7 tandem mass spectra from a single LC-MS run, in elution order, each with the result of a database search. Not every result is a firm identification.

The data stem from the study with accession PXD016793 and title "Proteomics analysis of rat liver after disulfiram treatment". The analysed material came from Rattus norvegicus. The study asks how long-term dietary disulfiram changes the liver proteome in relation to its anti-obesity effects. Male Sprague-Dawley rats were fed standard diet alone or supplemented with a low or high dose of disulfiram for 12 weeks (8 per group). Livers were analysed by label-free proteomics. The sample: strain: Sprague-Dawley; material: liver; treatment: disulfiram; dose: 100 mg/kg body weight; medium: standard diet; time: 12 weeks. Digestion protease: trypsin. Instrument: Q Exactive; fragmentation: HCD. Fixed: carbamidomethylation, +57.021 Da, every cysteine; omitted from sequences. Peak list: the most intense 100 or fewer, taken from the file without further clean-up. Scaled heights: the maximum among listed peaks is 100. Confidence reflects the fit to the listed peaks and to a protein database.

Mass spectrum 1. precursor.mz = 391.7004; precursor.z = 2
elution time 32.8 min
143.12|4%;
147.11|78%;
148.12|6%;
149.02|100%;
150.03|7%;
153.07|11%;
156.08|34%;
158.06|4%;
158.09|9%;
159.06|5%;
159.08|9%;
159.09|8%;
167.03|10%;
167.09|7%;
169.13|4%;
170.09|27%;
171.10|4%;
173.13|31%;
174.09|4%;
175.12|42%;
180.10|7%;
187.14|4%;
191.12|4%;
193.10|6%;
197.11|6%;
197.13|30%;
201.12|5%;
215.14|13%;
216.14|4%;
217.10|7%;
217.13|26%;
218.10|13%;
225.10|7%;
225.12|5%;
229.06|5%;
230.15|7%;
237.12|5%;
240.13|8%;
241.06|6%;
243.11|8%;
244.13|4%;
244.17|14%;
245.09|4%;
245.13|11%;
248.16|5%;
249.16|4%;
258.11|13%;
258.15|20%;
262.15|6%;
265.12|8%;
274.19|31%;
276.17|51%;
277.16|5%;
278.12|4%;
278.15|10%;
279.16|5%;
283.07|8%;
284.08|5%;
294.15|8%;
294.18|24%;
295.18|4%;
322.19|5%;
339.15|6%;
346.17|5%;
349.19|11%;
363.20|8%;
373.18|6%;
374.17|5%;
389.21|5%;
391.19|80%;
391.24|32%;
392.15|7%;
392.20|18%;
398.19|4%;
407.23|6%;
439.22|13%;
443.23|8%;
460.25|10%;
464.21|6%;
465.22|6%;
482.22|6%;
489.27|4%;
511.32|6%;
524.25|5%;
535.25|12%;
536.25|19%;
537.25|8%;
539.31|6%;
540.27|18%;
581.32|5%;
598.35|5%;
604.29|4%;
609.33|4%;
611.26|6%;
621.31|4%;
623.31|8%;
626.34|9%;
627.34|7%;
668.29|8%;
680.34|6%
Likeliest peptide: TGYADVR as its M+1 isotope
Assignment confidence: 90%
Matched intensity: 11%; From protein: Desmocollin 2 (Dsc2, D3ZJR7); Protein positions: 685-691
Ion assignments: {"158.09": "y1-NH3", "159.08": "b2", "175.12": "y1", "274.19": "y2", "294.15": "a3", "389.21": "y3", "443.23": "y4-NH3", "460.25": "y4", "623.31": "y5", "680.34": "y6"}

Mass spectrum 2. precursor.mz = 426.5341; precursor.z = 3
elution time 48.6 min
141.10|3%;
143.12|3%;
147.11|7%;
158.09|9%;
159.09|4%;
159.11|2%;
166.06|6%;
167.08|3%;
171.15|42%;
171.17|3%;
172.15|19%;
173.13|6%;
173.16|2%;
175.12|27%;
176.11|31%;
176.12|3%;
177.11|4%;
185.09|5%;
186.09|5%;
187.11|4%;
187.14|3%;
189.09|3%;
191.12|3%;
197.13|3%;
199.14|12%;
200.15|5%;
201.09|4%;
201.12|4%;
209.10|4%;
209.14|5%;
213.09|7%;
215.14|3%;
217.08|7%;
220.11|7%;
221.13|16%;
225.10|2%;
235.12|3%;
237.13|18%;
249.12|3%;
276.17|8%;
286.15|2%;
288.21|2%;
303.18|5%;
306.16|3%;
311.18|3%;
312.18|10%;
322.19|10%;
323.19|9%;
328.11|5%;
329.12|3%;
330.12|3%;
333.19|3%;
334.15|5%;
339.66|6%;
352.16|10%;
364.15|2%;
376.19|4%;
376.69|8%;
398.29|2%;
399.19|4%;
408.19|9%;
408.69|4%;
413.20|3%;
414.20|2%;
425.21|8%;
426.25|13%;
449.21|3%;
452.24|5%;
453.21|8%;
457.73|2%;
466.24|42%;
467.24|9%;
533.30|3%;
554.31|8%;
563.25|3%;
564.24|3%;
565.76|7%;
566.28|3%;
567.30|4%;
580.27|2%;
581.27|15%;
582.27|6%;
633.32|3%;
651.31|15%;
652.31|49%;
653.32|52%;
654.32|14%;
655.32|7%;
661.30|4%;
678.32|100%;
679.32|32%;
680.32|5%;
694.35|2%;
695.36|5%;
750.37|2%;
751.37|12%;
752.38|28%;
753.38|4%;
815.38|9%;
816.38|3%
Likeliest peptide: FTDVHPDYGAR
Assignment confidence: 99%
Matched intensity: 38%; From protein: Catalase (Cat, P04762); Protein positions: 482-492; Cleavage: one end was not made by the enzyme
Ion assignments: {"158.09": "y1-NH3", "175.12": "y1", "176.12": "y1 isotope", "221.13": "a2", "249.12": "b2", "286.15": "y3-NH3", "303.18": "y3", "339.66": "y6++", "352.16": "int(DVH)", "364.15": "b3", "399.19": "y7-H2O++", "408.19": "y7++", "408.69": "y7++ isotope", "449.21": "y4-NH3", "453.21": "int(TDVH)", "457.73": "y8++", "466.24": "y4", "467.24": "y4 isotope", "563.25": "y5-H2O", "564.24": "y5-NH3", "565.76": "y10++", "581.27": "y5", "582.27": "y5 isotope", "661.30": "y6-NH3", "678.32": "y6", "679.32": "y6 isotope", "680.32": "y6 2nd isotope", "815.38": "y7"}

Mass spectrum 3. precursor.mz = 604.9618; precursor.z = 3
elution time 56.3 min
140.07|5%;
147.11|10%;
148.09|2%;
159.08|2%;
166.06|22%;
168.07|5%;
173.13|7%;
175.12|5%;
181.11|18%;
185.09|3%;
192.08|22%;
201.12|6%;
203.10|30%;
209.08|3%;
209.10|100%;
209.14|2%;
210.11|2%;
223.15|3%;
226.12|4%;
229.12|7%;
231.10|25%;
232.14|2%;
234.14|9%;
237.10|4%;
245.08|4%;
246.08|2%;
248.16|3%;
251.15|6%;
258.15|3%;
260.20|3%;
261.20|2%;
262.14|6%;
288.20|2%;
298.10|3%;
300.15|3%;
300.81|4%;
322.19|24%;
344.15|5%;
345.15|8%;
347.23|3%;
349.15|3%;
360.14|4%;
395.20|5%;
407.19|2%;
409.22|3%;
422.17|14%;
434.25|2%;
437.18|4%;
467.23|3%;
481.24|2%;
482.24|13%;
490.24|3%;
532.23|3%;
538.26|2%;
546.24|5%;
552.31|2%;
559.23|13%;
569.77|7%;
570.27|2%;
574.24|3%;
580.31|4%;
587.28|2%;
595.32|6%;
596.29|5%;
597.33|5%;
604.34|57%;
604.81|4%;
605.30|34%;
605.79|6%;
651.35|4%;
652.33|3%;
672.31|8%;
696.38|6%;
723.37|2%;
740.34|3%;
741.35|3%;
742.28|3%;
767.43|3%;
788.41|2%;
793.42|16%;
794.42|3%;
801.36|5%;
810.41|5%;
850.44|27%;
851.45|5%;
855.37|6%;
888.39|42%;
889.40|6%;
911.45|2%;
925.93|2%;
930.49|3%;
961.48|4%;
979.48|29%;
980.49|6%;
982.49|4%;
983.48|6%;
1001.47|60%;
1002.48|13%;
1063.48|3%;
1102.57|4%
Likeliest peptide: [Formyl]-HAEAHHTAYAVYSLSK
Assignment confidence: 70%
Ion assignments: {"147.11": "y1", "166.06": "b1", "209.10": "a2", "210.11": "a2 isotope", "234.14": "y2", "237.10": "b2", "347.23": "y3", "437.18": "b4", "546.24": "a5", "574.24": "b5", "597.33": "y5", "767.43": "y7", "930.49": "y8", "1102.57": "y10"}

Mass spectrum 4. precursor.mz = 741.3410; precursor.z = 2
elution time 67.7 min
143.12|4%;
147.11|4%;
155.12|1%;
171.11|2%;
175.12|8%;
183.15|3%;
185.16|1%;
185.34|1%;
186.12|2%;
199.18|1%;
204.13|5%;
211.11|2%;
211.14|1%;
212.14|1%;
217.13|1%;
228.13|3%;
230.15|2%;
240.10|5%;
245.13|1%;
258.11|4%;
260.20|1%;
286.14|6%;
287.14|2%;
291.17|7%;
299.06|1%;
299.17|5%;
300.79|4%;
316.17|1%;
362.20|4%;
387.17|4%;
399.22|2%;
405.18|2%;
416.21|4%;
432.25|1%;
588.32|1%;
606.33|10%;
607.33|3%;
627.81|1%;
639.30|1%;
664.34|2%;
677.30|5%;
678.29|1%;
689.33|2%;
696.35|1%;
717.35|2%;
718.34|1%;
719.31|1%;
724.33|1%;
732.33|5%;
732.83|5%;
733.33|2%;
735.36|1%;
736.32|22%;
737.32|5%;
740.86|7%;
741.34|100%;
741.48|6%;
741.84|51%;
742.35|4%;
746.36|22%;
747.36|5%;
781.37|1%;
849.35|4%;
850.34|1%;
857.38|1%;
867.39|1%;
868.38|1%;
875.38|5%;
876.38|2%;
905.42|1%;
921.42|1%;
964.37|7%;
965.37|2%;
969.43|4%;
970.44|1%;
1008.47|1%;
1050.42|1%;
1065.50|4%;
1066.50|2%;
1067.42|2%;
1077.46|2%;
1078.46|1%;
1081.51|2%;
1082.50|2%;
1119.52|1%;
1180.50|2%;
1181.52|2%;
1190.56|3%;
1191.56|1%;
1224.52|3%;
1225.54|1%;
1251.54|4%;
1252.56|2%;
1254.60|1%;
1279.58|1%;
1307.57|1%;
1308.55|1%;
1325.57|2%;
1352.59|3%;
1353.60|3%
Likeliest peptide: GIQVSNDGPCLGSR + a sodium ion in place of a proton (+21.982 Da) (site open)
Assignment confidence: 30%
Ion assignments: {"143.12": "a2", "171.11": "b2", "175.12": "y1", "245.13": "y2-NH3", "299.17": "b3", "432.25": "y4", "732.83": "prec-NH3++", "733.33": "prec-NH3++ isotope", "736.32": "b7", "737.32": "b7 isotope", "741.34": "prec++", "741.84": "prec++ isotope", "742.35": "prec++ 2nd isotope", "746.36": "y7", "747.36": "y7 isotope", "1067.42": "y10-NH3", "1307.57": "b13"}

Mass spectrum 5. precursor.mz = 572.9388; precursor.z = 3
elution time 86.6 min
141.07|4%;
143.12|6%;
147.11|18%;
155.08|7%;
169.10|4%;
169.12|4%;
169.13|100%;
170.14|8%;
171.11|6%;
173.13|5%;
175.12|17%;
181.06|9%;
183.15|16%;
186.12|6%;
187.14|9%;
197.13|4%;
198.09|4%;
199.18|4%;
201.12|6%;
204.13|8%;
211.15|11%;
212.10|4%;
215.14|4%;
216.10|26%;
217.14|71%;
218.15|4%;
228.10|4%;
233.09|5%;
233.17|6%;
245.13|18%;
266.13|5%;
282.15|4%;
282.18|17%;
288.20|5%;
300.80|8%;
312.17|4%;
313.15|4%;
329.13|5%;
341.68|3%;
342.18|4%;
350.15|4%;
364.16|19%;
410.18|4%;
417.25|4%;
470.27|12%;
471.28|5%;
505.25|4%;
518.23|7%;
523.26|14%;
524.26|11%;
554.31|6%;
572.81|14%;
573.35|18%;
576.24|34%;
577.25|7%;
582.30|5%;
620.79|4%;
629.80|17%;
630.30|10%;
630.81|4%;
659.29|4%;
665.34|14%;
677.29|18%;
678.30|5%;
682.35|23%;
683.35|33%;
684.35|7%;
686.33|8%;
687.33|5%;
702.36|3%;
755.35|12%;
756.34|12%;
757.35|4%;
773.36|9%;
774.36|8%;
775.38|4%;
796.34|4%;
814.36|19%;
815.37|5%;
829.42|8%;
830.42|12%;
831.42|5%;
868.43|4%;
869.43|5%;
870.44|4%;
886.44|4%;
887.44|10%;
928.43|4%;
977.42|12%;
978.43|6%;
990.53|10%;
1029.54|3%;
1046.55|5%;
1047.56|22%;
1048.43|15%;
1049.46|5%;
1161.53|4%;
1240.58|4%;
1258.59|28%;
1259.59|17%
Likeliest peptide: LM[Oxidation]SHALAYHTPDCGK
Assignment confidence: 60%
Alternatives: LMSH[Oxidation]ALAYHTPDCGK - 30%
Same sequence; the site is what is uncertain.
From protein: Betaine--homocysteine S-methyltransferase 1 (Bhmt, O09171); Protein positions: 244-258
Ion assignments under the best match: {"147.11": "y1", "186.12": "y2-H2O", "197.13": "b2-CH4SO", "204.13": "y2", "364.16": "y3", "576.24": "y5", "577.25": "y5 isotope", "659.29": "y6-H2O", "677.29": "y6", "678.30": "y6 isotope", "796.34": "y7-H2O", "814.36": "y7", "977.42": "y8", "978.43": "y8 isotope", "1048.43": "y9", "1161.53": "y10"}

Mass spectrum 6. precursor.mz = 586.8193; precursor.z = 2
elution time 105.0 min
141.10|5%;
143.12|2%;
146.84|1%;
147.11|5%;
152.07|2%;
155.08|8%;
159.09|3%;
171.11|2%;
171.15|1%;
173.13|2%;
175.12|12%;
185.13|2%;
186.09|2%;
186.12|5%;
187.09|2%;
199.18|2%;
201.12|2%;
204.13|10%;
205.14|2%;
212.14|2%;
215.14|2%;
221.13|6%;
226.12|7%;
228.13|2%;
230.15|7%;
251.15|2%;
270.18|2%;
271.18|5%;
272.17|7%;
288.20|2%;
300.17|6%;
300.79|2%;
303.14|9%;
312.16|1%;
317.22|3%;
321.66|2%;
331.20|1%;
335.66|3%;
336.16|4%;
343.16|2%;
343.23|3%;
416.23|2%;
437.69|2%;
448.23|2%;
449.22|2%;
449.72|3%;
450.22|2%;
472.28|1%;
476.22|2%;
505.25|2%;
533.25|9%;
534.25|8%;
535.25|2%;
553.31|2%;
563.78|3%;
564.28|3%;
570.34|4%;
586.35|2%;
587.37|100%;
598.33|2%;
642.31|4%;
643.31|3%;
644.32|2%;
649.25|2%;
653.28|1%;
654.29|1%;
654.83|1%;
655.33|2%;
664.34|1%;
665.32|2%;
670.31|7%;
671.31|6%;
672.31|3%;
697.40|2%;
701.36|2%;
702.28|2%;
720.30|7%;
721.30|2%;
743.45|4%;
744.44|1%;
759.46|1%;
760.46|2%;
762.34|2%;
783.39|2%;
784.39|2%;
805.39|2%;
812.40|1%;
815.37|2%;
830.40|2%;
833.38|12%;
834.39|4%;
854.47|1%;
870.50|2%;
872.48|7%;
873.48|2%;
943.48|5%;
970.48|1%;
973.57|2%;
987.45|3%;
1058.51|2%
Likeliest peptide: TKIEGLDIHF
Assignment confidence: 65%
Ion assignments: {"212.14": "b2-H2O", "230.15": "b2", "303.14": "y2", "343.23": "b3", "416.23": "y3", "472.28": "b4", "701.36": "y6", "812.40": "y7-H2O", "830.40": "y7", "870.50": "b8", "943.48": "y8"}

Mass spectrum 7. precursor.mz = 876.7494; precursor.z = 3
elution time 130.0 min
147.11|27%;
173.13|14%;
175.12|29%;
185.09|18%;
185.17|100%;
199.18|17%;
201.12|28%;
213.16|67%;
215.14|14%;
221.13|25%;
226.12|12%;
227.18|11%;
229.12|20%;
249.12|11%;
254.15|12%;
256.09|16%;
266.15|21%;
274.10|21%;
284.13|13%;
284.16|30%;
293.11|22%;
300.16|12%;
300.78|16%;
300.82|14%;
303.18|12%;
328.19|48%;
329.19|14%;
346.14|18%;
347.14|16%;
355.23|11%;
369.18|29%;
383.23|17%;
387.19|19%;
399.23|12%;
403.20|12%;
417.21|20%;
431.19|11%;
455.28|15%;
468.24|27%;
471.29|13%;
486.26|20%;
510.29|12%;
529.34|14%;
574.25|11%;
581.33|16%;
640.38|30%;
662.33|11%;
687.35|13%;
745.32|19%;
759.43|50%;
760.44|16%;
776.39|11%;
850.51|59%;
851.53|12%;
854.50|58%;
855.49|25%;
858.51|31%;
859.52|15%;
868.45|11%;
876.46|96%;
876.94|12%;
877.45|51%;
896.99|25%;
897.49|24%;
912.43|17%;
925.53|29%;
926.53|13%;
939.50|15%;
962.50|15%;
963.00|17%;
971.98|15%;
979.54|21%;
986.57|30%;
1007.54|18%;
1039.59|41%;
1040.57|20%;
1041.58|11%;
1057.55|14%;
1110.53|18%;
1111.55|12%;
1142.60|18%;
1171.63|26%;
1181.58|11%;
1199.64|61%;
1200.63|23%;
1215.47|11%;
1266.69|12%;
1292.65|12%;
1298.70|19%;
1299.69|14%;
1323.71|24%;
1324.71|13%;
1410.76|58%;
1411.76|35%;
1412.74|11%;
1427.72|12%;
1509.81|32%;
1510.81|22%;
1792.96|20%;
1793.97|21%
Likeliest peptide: YEGDM[Oxidation]FGQGVDLQNAQVTELLQR as its M+1 isotope
Assignment confidence: 70%
Alternatives: YEGDM[Oxidation]FGQGVDLQ[Deamidated]NAQVTELLQR - 15%
Either deamidation, or the instrument picked a heavier isotope.
Ion assignments under the best match: {"175.12": "y1", "293.11": "b2", "303.18": "y2", "399.23": "y3-NH3", "529.34": "y4", "640.38": "y5-H2O", "759.43": "y6", "760.44": "y6 isotope", "858.51": "y7", "859.52": "y7 isotope", "986.57": "y8", "1039.59": "y9-H2O", "1040.57": "y9-NH3", "1041.58": "y9-NH3 isotope", "1171.63": "y10", "1215.47": "b11", "1509.81": "y13-H2O", "1510.81": "y13-H2O isotope"}